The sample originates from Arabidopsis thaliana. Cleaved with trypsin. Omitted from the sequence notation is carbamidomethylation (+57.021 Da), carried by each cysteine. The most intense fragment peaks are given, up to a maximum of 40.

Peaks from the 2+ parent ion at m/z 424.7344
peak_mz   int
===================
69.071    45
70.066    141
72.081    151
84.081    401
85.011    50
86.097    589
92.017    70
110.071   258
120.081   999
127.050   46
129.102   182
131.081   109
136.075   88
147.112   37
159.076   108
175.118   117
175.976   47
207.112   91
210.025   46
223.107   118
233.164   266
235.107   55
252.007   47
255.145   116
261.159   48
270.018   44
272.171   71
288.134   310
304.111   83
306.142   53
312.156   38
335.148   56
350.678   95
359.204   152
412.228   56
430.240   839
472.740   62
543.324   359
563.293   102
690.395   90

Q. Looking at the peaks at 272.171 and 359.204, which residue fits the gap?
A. The match is serine (S): gap 87.033, residue mass 87.032.

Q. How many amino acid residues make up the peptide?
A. It has 8 residues.

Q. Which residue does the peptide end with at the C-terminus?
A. Arginine, symbol R.

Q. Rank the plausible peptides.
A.
- ASFIASPR - confident

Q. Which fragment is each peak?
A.
70.066 P immonium
86.097 L/I immonium
120.081 F immonium
131.081 a2
159.076 b2
175.118 y1
207.112 y4-NH3++
233.164 internal-FI-CO
235.107 internal-SF
255.145 y2-NH3
261.159 internal-FI
272.171 y2
288.134 b3-H2O
306.142 b3
359.204 y3
412.228 y4-H2O
430.240 y4
543.324 y5
690.395 y6

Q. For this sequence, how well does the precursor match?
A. A theoretical m/z of 424.7349 puts the error at -1.1 ppm.

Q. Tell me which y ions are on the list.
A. y1, y2, y3, y4, y5 and y6.

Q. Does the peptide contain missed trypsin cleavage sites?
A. None.